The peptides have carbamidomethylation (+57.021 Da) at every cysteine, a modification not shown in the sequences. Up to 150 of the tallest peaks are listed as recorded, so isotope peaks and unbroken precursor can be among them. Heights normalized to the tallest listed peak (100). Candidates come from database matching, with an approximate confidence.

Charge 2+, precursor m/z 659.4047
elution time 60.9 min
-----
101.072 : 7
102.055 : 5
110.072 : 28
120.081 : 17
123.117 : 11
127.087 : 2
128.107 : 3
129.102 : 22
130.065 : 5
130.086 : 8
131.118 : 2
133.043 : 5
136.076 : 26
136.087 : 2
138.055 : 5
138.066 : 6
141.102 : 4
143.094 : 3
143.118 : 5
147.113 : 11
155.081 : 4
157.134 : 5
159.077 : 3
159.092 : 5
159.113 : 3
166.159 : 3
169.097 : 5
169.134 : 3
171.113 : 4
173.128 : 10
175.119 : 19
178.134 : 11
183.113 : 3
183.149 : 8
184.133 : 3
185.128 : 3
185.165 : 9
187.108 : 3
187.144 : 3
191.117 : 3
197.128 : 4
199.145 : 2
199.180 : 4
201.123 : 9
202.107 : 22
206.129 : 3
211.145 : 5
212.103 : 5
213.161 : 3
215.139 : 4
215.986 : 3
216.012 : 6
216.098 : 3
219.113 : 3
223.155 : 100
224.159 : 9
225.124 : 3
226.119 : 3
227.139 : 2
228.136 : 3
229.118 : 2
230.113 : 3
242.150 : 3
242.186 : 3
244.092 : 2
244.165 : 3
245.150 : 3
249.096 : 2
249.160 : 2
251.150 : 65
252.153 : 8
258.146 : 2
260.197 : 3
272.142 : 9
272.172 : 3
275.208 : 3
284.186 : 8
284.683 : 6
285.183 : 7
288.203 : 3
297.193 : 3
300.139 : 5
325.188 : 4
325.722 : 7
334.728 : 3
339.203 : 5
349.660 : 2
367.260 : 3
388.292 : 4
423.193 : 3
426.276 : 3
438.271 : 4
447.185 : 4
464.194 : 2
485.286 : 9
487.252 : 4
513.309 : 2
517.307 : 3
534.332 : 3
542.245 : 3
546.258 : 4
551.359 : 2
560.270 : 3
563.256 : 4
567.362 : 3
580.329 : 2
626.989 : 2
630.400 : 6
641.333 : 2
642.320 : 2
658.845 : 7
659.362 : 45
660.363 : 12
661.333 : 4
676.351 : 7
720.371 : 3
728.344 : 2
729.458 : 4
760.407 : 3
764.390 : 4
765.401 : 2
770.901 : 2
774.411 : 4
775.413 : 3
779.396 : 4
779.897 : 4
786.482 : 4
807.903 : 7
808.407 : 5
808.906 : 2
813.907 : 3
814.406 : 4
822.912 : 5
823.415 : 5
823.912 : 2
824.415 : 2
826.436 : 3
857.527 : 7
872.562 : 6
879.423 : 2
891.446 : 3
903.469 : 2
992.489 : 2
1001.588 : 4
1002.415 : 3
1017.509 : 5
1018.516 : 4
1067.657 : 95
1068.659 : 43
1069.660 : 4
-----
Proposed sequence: HIPIQVILATGR
Confidence in the match: 0.90
Modified residues: none
Molecular formula: C60H104N18O15
Calculated mass: 1316.7929 Da
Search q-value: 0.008
Organism: Mus musculus
Measured neutral mass: 1316.795 Da
Residues whose order the peaks leave open: H1-I2, P3-I4, L8-G11
Assigned peaks: 175.12: y1, 517.31: y5, 630.40: y6, 729.46: y7, 857.53: y8, 1067.66: y10, 534.33: y10++, 251.15: b2, 223.16: a2, 212.10: int ATG-H2O, 230.11: int ATG, 339.20: int PIQ, 438.27: int PIQV, 551.36: int PIQVI, 101.07: immonium Q, 110.07: immonium H, 224.16: a2 13C, 252.15: b2 13C, 1068.66: y10 13C, 1069.66: y10 13C2

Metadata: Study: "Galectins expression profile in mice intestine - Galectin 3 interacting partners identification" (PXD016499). Sample from Mus musculus. Sample details: strain: C57BL/6; material: jejunum enterocytes. Protease used: trypsin. How were the ions fragmented? By HCD.